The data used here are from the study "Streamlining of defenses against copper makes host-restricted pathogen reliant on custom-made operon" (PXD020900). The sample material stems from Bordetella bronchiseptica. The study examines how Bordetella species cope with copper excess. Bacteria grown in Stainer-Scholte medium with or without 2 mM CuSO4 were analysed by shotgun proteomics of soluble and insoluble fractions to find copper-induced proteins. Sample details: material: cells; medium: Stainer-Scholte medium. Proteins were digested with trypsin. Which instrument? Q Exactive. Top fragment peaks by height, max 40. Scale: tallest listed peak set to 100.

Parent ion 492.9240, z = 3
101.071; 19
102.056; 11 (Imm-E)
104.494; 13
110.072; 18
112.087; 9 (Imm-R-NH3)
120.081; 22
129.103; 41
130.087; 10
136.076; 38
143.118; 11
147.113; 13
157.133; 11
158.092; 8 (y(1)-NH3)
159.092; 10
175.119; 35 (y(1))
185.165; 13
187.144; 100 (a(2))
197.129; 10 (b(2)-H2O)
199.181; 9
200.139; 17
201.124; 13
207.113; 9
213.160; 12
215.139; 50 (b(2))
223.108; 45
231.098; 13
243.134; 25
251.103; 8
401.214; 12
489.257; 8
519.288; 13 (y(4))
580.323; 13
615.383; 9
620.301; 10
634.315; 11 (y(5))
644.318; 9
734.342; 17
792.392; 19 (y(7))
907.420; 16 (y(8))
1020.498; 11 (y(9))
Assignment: TLIELDGTDSKER
Certainty: very strong
Other candidates: none found
Modified residues: none | Formula: C61H105N17O25 | Theoretical neutral mass: 1475.7468 Da | Precursor error: +2.3 ppm | Intensity explained: 40% | Backbone bonds with an ion: 7 of 12 | Protein: Enolase (eno, Q7WD75) | Residues: 93-105 | Residues whose order the peaks leave open: T1-L2, I3-E4, G7-T8, S10-E12